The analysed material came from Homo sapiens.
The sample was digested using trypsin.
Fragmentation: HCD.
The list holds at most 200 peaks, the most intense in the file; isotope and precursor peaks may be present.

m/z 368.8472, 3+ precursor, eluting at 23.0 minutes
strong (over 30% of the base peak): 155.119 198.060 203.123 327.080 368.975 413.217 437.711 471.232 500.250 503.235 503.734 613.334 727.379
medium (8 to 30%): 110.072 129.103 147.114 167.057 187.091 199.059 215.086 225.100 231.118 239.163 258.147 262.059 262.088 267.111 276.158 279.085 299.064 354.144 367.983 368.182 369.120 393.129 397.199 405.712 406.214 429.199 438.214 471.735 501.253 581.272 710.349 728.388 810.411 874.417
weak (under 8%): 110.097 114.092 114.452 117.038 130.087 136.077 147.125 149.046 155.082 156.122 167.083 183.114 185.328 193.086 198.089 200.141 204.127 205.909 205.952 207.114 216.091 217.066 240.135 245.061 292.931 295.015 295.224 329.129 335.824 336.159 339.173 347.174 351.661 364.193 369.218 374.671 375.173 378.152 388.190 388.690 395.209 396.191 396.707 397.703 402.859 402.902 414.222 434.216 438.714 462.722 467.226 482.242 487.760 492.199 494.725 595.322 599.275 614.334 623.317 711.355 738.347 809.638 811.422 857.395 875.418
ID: VMM[Oxidation]NLSHEK
Certainty: confident
Modified residues: oxidation on M3
Elemental formula: C45H77N13O15S2
Theoretical neutral mass: 1103.5104 Da
Protein match: Tyrosine-protein kinase BTK (BTK, Q06187)
Residues: 448-456
Species: Homo sapiens
Order not shown by the fragments: none
What each peak is:
mz,ion
727.379,y6
500.250,y4
203.123,a2
437.711,y7²⁺
503.235,y8²⁺
471.232,y8-CH4SO²⁺
613.334,y5
503.734,y8²⁺+i
413.217,y3
874.417,y7
810.411,y7-CH4SO
258.147,y2-H2O
405.712,y7-CH4SO²⁺
276.158,y2
279.085,internal-MM[Oxidation]
728.388,y6+i
267.111,internal-HE
393.129,internal-MM[Oxidation]N
147.114,y1
262.088,internal-M[Oxidation]N
710.349,y6-NH3
225.100,internal-SH
129.103,y1-H2O
406.214,y7-CH4SO²⁺+i
438.214,y7²⁺+i
501.253,y4+i
110.072,immonium H
429.199,y7-NH3²⁺
471.735,y8-CH4SO²⁺+i
354.144,internal-SHE
231.118,b2
335.824,y8³⁺
414.222,y3+i
482.242,y4-H2O
875.418,y7+i
492.199,b4
614.334,y5+i
130.087,y1-NH3
857.395,y7-NH3
375.173,internal-M[Oxidation]NL
364.193,y6²⁺
595.322,y5-H2O
438.714,y7²⁺+2i
395.209,y3-H2O
396.191,y3-NH3
467.226,internal-LSHE
711.355,y6-NH3+i
207.114,y3²⁺
336.159,y8³⁺+i
378.152,b3
204.127,a2+i